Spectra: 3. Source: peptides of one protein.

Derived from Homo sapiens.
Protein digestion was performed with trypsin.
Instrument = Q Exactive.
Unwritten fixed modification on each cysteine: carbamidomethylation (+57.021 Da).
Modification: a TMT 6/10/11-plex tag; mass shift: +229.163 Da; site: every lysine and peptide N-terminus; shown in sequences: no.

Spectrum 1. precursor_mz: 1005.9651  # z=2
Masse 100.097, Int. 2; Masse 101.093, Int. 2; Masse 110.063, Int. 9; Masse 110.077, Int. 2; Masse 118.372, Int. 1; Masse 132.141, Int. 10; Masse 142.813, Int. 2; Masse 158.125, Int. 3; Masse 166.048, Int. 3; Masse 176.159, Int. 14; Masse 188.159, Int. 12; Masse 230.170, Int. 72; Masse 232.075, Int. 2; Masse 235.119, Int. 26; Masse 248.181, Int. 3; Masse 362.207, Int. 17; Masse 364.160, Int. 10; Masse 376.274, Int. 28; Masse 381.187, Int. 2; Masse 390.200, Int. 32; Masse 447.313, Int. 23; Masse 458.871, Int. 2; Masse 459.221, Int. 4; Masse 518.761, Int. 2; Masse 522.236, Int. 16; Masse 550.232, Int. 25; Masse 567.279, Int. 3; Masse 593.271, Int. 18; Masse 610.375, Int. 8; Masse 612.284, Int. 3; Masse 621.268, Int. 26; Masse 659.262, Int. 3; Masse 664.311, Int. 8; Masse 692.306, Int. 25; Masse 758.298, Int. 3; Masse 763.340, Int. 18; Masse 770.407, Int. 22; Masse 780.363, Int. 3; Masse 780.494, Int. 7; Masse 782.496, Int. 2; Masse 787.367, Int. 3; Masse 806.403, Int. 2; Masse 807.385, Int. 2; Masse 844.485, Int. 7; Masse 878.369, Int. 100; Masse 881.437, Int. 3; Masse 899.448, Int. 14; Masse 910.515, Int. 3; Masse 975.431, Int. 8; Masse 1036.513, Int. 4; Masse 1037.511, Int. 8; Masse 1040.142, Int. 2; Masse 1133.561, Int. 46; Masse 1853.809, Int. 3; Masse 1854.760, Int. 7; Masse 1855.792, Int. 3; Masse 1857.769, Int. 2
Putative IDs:
  CCAAADPHECYAK | 99%
Peak labels: b(6) at 878.37, cleaved tag at 230.17, y(7) at 1133.56, b(1) at 390.20, y(1) at 376.27, int. PH at 235.12, b(3) at 621.27, b(4) at 692.31, b(2) at 550.23, y(2) at 447.31, y(4) at 770.41, b(5) at 763.34, a(3) at 593.27, a(1) at 362.21, a(2) at 522.24, y(5) at 899.45, int. PHE at 364.16, y(3) at 610.38, a(4) at 664.31, b(7) at 975.43, y(6) at 1036.51, y(7)++ at 567.28, int. PHECYA at 758.30, y(5)-H2O at 881.44, y(6)++ at 518.76, int. CA at 232.08

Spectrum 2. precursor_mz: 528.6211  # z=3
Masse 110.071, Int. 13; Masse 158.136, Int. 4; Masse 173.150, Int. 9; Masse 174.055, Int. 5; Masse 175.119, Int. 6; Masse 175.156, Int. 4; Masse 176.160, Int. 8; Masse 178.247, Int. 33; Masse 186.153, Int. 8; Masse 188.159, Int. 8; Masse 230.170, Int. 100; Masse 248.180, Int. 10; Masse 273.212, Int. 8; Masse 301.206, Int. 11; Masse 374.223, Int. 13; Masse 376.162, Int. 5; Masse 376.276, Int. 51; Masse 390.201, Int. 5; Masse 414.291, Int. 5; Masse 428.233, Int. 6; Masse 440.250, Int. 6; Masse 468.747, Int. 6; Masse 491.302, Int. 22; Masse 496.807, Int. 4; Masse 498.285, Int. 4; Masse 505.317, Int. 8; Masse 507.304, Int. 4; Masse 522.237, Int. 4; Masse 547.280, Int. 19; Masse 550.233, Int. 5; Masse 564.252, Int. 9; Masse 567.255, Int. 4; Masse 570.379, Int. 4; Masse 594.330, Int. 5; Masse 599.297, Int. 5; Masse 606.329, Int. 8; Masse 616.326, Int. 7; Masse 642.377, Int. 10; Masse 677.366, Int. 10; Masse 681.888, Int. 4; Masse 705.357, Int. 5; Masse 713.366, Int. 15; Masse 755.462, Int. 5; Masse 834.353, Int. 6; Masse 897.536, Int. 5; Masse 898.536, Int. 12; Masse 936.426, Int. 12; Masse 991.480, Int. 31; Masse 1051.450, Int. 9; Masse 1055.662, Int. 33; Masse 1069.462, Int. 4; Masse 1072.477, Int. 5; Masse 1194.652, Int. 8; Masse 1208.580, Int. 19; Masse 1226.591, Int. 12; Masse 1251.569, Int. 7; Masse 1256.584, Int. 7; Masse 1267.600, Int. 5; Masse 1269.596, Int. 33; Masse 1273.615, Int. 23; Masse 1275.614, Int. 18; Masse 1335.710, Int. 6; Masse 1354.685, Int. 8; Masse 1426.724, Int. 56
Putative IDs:
  CCKADDK | 99%
Peak labels: cleaved tag at 230.17, y(1) at 376.28, y(2) at 491.30, b(6) at 1208.58, b(5)++ at 547.28, y(4) at 677.37, y(3) at 606.33, y(6) at 1194.65, b(2) at 550.23, b(1) at 390.20, a(2) at 522.24

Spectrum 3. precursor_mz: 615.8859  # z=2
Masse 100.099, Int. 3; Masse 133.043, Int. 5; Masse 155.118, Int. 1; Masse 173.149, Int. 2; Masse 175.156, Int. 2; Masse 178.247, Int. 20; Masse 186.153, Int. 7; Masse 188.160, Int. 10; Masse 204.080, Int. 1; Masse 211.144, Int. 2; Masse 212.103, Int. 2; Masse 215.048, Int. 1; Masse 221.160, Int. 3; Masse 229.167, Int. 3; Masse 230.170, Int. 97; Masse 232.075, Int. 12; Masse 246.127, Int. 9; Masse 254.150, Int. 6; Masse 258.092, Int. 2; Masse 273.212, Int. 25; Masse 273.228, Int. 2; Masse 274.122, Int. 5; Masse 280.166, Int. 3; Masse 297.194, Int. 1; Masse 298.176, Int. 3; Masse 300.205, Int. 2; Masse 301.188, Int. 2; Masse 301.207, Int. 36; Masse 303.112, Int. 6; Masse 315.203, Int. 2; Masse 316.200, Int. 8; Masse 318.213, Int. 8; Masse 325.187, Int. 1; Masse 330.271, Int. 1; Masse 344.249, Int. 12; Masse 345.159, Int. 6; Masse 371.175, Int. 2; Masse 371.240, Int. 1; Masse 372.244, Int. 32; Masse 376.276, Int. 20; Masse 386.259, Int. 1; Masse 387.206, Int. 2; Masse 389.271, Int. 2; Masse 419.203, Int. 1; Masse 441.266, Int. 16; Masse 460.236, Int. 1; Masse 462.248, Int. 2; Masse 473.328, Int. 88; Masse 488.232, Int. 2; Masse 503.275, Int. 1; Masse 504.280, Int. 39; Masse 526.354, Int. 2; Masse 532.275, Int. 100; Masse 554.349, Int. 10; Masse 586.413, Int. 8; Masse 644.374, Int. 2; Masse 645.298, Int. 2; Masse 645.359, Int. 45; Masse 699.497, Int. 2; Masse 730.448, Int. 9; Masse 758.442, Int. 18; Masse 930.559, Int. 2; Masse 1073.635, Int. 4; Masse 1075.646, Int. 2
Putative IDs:
  AACLLPK | 99%
Peak labels: b(3) at 532.28, cleaved tag at 230.17, y(2) at 473.33, b(4) at 645.36, a(3) at 504.28, b(1) at 301.21, b(2) at 372.24, a(1) at 273.21, y(1) at 376.28, b(5) at 758.44, int. AC at 232.08, a(2) at 344.25, a(5) at 730.45, int. CL-CO at 246.13, y(3) at 586.41, int. ACL at 345.16, int. CL at 274.12, immonium C(cam) at 133.04, y(4) at 699.50, int. CLL at 387.21, y(6) at 930.56, int. LP at 211.14, int. AC-CO at 204.08

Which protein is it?
Albumin (ALB, P02768).

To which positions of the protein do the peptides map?
AACLLPK (199-205), CCAAADPHECYAK (384-396), CCKADDK (582-588).

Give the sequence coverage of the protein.
4% coverage, from 27 of 609 residues.